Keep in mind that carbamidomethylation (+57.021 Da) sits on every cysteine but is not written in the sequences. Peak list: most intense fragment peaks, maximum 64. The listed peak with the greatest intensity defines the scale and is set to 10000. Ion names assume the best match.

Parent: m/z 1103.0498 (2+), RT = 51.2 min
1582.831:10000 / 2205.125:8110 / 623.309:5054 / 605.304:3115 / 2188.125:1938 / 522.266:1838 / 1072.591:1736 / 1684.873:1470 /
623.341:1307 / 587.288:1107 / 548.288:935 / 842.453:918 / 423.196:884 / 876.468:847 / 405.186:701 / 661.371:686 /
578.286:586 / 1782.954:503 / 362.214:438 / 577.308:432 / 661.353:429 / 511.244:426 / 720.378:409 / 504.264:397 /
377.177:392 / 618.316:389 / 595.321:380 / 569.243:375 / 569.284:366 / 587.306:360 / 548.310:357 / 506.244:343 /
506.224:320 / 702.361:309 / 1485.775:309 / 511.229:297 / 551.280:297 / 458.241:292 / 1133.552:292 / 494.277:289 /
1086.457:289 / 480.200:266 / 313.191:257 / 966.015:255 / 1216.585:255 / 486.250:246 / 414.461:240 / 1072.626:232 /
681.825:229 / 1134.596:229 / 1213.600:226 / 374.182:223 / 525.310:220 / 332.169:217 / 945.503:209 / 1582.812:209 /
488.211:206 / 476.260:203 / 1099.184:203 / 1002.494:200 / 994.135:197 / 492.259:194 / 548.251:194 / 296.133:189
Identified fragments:
* 362.214 = y3
* 548.288 = y4
* 661.371 = y5
* 876.468 = y7
* 1072.591 = y9
* 1485.775 = y13
* 1582.812 = y14
* 842.453 = y15(2+)
* 1782.954 = y16
* 423.196 = b4
* 522.266 = b5
* 623.309 = b6
* 1002.494 = b10
* 1133.552 = b11
* 405.186 = b4-18
* 605.304 = b6-18
* 702.361 = b7-18
* 2205.125 = p
* 525.310 = internal PVSQI
What it could be:
- SSTFVTPPQGMPVSQIWSQK (prob. 90%)
Formula: C99H153N25O30S | Theoretical neutral mass: 2204.0936 Da | Intensity explained: 50% | Backbone bonds with an ion: 10 of 19 | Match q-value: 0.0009 | Measured neutral mass: 2204.085 Da | Stretches of unproven order: S1-F4, P8-G10, P12-V13, S14-Q15, S18-K20

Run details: Source species: Arabidopsis thaliana. Recorded for this sample: material: seedlings; time: 10 days; extract: anti-GFP immunoprecipitation. Protein cleavage by trypsin. The instrument in this experiment was timsTOF Pro; ions were fragmented by CID.